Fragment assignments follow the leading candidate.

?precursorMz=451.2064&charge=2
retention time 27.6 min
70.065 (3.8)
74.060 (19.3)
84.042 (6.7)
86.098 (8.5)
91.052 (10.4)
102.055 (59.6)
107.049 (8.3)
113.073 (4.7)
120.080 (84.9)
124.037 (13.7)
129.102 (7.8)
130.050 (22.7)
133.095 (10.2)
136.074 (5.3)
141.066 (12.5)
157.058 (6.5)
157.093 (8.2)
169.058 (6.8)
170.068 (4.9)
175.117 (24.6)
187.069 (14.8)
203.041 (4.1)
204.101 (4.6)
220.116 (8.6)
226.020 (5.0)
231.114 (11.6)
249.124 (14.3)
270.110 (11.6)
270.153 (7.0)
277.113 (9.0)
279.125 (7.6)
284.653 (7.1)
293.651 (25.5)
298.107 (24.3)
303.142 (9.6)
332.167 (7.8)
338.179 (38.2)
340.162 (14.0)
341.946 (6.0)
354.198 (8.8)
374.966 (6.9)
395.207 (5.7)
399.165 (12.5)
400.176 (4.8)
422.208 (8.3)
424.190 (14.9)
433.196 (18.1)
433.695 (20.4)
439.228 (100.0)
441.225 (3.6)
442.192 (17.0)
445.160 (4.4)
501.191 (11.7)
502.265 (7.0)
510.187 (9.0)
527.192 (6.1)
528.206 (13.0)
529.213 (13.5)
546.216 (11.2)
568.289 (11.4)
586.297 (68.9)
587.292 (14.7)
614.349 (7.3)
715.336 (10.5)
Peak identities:
175.117: y1
338.179: y2
439.228: y3
586.297: y4
293.651: y4^2
715.336: y5
187.069: b2
568.289: y4-H2O
169.058: b2-H2O
546.216: b5-H2O
102.055: a1
442.192: precursor-H2O^2
249.124: int(FT)
74.060: Imm-T
120.080: Imm-F
136.074: Imm-Y
Putative peptide: EGEFTYR
How sure: 99%
Modified residues: none | Calculated mass: 900.3977 Da | Precursor mass error: +0.6 ppm | Intensity explained: 53% | Cleavages seen: 5 of 6 | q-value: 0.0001 | Protein: Small ribosomal subunit protein uS19 (rps19, I3R7Q5) | Position in protein: 10-16 | Species: Haloferax mediterranei | Observed mass: 900.398 Da | Residues the ladder does not order: E1-G2

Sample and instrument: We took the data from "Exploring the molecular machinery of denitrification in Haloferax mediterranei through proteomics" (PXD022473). The sample analysed here came from Haloferax mediterranei ATCC 33500. Sample details: strain: R-4 (ATCC 33500); material: membrane fraction (detergent micelles); genotype: wild type; treatment: anaerobic with 50 mM nitrate (denitrifying); time: 6 days anaerobic incubation; medium: 20% salt water with 0.5% yeast extract; extract: Triton X-100 solubilised membrane proteins; method: reversed-phase peptide LC, positive ESI QTOF, Auto MS/MS. Proteolysis: trypsin. Fragmentation | CID.